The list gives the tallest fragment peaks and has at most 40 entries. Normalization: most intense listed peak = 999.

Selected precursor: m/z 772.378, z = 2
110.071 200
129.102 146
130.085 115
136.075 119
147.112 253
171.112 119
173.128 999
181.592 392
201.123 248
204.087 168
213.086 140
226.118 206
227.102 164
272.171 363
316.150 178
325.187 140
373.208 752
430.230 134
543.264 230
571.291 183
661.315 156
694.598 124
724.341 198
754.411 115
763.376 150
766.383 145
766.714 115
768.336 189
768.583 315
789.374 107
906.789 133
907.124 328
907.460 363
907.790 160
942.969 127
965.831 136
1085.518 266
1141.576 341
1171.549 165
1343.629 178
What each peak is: 147.112 y(1) +K, 373.208 y(3) +PE, 1141.576 y(10), 571.291 y(10)++, 1343.629 y(12) +DS, 201.123 b(2) +SI, 316.150 b(3) +D, 1171.549 b(11), 129.102 y(1)-H2O, 130.085 y(1)-NH3, 173.128 a(2), 763.376 p-H2O++, 325.187 int(NIP)
Peptide: SIDSPDSLENIPEK
How sure: favoured
Measured neutral mass: 1542.741 Da

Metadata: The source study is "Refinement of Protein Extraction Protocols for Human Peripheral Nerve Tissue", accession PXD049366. The origin of the sample is Homo sapiens. Experimental condition: material: sural nerve tissue, fresh frozen; extract: RIPA buffer then 8 M urea, Bullet Blender; dose: 10000 µg tissue. enzyme=trypsin. Mass spectrometer Orbitrap Eclipse, fragmentation HCD.